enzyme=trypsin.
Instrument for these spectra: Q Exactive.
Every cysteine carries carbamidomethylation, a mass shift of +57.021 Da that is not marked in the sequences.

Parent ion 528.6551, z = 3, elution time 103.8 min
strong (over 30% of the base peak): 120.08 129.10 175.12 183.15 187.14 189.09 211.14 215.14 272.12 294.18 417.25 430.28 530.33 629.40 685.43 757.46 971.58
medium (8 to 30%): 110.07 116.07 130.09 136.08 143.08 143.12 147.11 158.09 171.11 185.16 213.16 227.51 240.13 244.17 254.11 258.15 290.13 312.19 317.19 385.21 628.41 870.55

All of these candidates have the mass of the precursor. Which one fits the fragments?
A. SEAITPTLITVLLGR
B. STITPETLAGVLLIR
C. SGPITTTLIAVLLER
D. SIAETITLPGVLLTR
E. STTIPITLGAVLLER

E (STTIPITLGAVLLER).

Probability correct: 0.90
Ions assigned:
757.46 y(7)
530.33 y(4)
175.12 y(1)
417.25 y(3)
272.12 b(3)-H2O
629.40 y(5)
294.18 int. TIP-H2O
971.58 y(9)
189.09 b(2)
312.19 int. TIP
870.55 y(8)
385.21 b(4)-H2O
158.09 y(1)-NH3
290.13 b(3)